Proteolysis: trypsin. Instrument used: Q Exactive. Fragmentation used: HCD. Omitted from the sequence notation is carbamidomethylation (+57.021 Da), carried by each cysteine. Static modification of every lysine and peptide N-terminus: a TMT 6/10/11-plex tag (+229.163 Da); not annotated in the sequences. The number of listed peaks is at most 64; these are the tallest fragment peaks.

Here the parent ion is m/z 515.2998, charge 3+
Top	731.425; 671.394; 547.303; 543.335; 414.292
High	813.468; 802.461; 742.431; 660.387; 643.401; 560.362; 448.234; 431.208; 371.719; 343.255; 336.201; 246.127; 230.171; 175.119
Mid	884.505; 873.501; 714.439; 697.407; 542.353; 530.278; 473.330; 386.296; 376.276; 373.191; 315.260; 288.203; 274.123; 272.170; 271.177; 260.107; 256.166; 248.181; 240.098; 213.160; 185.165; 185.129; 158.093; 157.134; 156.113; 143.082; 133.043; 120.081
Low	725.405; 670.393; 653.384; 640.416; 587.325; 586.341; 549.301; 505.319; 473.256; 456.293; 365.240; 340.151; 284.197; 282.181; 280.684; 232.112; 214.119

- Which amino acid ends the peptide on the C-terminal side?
  Arginine [R].

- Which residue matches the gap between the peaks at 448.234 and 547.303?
  Peak-to-peak difference 99.069; matches valine (V), residue mass 99.068.

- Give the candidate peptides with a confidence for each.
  {"LAEQAAAIVCLR": "confident, 99%"}

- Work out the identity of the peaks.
  imm. C(cam) at 133.043, int AA at 143.082, int AI-CO at 157.134, y1-NH3 at 158.093, y1 at 175.119, int AI at 185.129, int IV-CO at 185.165, int IV at 213.160, int AAA at 214.119, whole tag at 230.171, int VC-CO at 232.112, int CL-CO at 246.127, int AAI at 256.166, int VC at 260.107, y2-NH3 at 271.177, int CL at 274.123, int AIV at 284.197, y2 at 288.203, a1 at 315.260, b1 at 343.255, int IVC at 373.191, a2 at 386.296, b2 at 414.292, y3-NH3 at 431.208, y3 at 448.234, y4-NH3 at 530.278, b3 at 543.335, y4 at 547.303, a4 at 643.401, b4-H2O at 653.384, y5 at 660.387, b4 at 671.394, a5 at 714.439, b5-NH3 at 725.405, y6 at 731.425, b5 at 742.431, y7 at 802.461, b6 at 813.468, y8 at 873.501, b7 at 884.505

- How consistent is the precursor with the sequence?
  The calculated m/z equals 515.2991; accordingly, the error equals +1.3 ppm.

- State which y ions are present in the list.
  y1, y2, y3, y4, y5, y6, y7 and y8.

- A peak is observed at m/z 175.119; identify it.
  What appears at m/z 175.119 is y1, namely the last residue (R), charge 1+.